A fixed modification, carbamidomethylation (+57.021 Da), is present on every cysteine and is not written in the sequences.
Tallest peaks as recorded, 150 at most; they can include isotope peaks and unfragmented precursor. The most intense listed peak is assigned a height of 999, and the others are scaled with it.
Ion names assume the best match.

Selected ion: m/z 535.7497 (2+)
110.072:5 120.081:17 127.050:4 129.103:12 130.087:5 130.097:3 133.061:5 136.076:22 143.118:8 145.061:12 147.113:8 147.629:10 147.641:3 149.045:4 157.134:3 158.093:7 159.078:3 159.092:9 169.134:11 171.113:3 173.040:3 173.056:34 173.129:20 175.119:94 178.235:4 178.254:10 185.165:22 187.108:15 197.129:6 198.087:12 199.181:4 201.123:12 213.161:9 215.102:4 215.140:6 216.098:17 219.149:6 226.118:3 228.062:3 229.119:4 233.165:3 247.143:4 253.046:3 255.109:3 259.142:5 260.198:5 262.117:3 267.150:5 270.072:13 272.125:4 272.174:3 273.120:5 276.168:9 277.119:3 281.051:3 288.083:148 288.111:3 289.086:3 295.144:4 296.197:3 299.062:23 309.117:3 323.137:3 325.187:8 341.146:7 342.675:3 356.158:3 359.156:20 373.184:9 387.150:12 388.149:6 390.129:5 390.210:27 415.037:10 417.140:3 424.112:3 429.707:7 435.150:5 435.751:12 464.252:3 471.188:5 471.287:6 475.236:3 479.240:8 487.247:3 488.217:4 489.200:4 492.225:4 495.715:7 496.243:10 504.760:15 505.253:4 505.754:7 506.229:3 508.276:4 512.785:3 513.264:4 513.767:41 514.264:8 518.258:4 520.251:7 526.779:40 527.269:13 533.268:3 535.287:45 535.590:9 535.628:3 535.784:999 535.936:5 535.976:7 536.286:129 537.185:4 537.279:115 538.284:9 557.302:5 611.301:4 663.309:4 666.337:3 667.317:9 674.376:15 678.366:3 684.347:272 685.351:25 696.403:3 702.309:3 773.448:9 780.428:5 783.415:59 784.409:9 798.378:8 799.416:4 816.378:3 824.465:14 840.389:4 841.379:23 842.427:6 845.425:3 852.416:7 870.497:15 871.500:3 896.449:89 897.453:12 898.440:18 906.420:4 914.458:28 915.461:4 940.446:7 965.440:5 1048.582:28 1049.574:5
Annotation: 175.119: y1+, 276.168: y2+, 390.210: y3+, 684.347: y5+, 342.675: y5++, 783.415: y6+, 898.440: y7+, 173.056: b2+, 288.083: b3+, 387.150: b4+, 158.093: y1-NH3+, 259.142: y2-NH3+, 373.184: y3-NH3+, 520.251: y4-NH3+, 666.337: y5-H2O+, 667.317: y5-NH3+, 270.072: b3-H2O+, 145.061: a2+, 359.156: a4+, 187.108: DV-CO internal, 198.087: NT-H2O internal, 215.102: DV internal, 216.098: NT internal, 219.149: VF-CO internal, 247.143: VF internal, 262.117: FN internal, 267.150: FF-CO internal, 272.125: GDV internal, 295.144: FF internal, 120.081: immonium F, 289.086: b3+ isotope, 685.351: y5+ isotope
Matches: {"DGDVFFNTR": 0.99}
Modifications: none
Elemental formula: C47H67N13O16
Backbone bonds with an ion: 6 of 8
Source protein: O-methyltransferase, family 2 (Moth_1720, Q2RHR7)
Protein's organism: Moorella thermoacetica
Neutral mass: 1069.485 Da

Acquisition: The sample was sourced from Moorella thermoacetica ATCC 39073. Proteins extracted with 1% SDS and 8 M urea, sonicated, trypsin digested, C18 spin column cleanup; EASY-nano-LC 1200 coupled to Orbitrap Fusion Lumos, DDA, label-free. Experimental condition: strain: ATCC 39073. The sample was digested using trypsin. Spectra were acquired by HCD fragmentation; the instrument was Orbitrap Fusion Lumos.